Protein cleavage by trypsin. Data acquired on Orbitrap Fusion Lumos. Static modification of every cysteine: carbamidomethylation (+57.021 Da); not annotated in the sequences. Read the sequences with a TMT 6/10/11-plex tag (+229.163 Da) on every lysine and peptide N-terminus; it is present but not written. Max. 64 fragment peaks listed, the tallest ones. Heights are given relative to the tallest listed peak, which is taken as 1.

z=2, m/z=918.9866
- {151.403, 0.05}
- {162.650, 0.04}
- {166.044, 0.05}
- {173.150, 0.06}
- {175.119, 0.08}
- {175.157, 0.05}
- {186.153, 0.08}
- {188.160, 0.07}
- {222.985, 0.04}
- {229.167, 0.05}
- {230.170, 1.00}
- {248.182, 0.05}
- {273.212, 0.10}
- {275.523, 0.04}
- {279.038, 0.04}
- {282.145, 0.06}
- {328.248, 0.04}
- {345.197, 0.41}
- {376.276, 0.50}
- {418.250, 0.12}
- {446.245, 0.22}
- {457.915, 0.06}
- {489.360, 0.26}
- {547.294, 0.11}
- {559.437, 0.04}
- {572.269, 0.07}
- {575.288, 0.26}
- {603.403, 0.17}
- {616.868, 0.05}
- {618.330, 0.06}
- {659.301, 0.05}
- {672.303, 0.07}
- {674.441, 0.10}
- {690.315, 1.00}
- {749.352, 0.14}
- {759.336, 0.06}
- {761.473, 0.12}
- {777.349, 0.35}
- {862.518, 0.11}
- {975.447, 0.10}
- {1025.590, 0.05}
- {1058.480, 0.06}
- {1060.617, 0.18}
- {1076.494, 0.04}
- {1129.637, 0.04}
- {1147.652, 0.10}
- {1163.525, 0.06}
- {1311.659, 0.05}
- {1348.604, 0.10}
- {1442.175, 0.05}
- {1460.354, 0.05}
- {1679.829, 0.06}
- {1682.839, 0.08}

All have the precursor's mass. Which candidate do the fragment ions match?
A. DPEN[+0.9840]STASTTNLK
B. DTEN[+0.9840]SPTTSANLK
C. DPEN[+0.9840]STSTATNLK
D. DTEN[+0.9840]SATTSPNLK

Option: B; peptide: DTEN[+0.9840]SPTTSANLK.

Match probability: 99%
Marked peaks: 230.17 intact tag; 690.32 b4; 376.28 y1; 345.20 b1; 777.35 b5; 575.29 b3; 489.36 y2; 446.25 b2; 1060.62 y8; 603.40 y3; 749.35 a5; 418.25 a2; 761.47 y5; 862.52 y6; 547.29 a3; 975.45 b7; 1348.60 b11; 1147.65 y9; 674.44 y4; 672.30 b4-H2O; 572.27 int. PTTSAN; 759.34 b5-H2O; 1058.48 b8-H2O; 1163.53 b9; 1129.64 y9-H2O; 1076.49 b8